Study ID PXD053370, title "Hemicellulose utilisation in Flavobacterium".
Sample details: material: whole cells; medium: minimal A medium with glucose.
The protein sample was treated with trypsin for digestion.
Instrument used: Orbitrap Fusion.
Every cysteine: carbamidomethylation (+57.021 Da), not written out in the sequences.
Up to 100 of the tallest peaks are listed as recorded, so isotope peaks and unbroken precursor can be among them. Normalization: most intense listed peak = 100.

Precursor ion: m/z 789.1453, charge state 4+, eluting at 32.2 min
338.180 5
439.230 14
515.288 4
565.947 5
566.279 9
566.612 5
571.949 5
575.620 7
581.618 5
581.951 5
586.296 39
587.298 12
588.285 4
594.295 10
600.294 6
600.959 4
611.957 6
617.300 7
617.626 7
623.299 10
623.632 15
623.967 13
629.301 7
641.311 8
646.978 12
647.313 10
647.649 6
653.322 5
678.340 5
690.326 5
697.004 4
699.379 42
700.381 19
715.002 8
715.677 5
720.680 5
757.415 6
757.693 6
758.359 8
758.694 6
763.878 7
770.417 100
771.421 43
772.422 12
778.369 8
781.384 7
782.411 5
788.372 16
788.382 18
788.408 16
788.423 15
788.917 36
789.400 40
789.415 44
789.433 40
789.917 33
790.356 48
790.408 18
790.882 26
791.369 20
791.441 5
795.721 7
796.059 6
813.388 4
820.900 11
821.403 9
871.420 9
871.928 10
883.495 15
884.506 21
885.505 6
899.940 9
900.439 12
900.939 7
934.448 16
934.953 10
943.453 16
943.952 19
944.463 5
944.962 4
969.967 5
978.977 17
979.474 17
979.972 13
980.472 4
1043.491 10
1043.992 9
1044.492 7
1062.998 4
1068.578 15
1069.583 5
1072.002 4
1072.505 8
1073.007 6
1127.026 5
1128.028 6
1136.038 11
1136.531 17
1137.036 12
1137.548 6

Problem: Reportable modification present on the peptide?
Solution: No, nothing to report.

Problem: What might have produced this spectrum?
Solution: EKKEEIFAQHGGATNTGSAEGQIALFTYR
Confidence: confident, 99%

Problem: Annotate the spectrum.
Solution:
mz,ion
338.18,y2
439.23,y3
515.29,b4
586.30,y4
587.30,y4 isotope
600.29,b17(3+)
629.30,b18(3+)
678.34,y12(2+)
699.38,y5
700.38,y5 isotope
715.00,b21(3+)
757.42,b6
757.69,b22(3+)
763.88,b14(2+)
770.42,y6
771.42,y6 isotope
772.42,y6 2nd isotope
820.90,b15(2+)
821.40,b15(2+) isotope
871.42,b16(2+)
871.93,b16(2+) isotope
883.50,y7
899.94,b17(2+)
900.44,y17(2+)
900.94,y17(2+) isotope
934.45,b18-H2O(2+)
934.95,b18-H2O(2+) isotope
943.45,b18(2+)
943.95,b18(2+) isotope
969.97,b19-H2O(2+)
978.98,b19(2+)
979.47,b19(2+) isotope
979.97,b19(2+) 2nd isotope
980.47,b19(2+) 3rd isotope
1043.49,b20(2+)
1043.99,b20(2+) isotope
1044.49,b20(2+) 2nd isotope
1063.00,b21-H2O(2+)
1068.58,y9
1069.58,y9 isotope
1072.00,b21(2+)
1072.51,b21(2+) isotope
1073.01,b21(2+) 2nd isotope
1127.03,b22-H2O(2+)
1136.04,b22(2+)
1136.53,b22(2+) isotope
1137.04,b22(2+) 2nd isotope
1137.55,b22(2+) 3rd isotope

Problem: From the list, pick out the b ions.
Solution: b4, b6, b14, b15, b16, b17, b18, b19, b20, b21 and b22.

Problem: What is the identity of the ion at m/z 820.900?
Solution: You are looking at b15(2+) at m/z 820.900, which corresponds to the first 15 residues (EKKEEIFAQHGGATN), charge 2+.